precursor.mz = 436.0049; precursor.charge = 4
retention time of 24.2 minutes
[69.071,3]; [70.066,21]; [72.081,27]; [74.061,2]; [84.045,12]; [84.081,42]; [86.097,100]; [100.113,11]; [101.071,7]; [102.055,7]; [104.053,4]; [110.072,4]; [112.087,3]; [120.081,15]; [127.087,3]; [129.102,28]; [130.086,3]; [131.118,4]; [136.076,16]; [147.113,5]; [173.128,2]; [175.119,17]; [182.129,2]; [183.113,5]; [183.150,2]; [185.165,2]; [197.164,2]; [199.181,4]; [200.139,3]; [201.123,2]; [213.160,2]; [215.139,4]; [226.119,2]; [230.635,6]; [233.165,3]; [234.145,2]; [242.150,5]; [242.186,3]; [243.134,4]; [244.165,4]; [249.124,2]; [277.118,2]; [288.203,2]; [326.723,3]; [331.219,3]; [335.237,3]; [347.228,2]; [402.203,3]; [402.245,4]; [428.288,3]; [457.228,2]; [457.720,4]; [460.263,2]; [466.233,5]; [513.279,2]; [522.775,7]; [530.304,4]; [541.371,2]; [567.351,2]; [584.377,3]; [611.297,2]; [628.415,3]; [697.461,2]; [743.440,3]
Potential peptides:
#1 KLKDVLLQVEDERR (0.99)
Mods: none | Formula: C75H133N23O24 | Monoisotopic mass: 1739.9894 Da | Error: +0.6 ppm | Matched intensity: 57% | Backbone bonds with an ion: 8 of 13 | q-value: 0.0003 | Protein: Myosin-9 (Myh9, Q8VDD5) | Organism: Mus musculus | Order not shown by the fragments: K1-L2, K3-V5, V9-D11
Fragment annotation:
72.081,Imm-V
84.045,Imm-E-H2O
84.081,Imm-K-NH3
86.097,Imm-L/I
101.071,Imm-Q
102.055,Imm-E
112.087,Imm-R-NH3
175.119,y_1
185.165,internal VL-CO
213.160,internal VL
230.635,y_3++
242.150,internal LQ
242.186,b_2
331.219,y_2
402.203,y_6++
457.228,y_7-H2O++
457.720,y_7-NH3++
460.263,y_3
466.233,y_7++
522.775,y_8++
567.351,b_5-NH3
584.377,b_5
697.461,b_6

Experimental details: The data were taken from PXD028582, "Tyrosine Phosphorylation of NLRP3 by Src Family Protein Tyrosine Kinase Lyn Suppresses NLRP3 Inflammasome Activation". Species of origin: Mus musculus. Enzyme: trypsin. For these measurements the instrument was Q Exactive HF.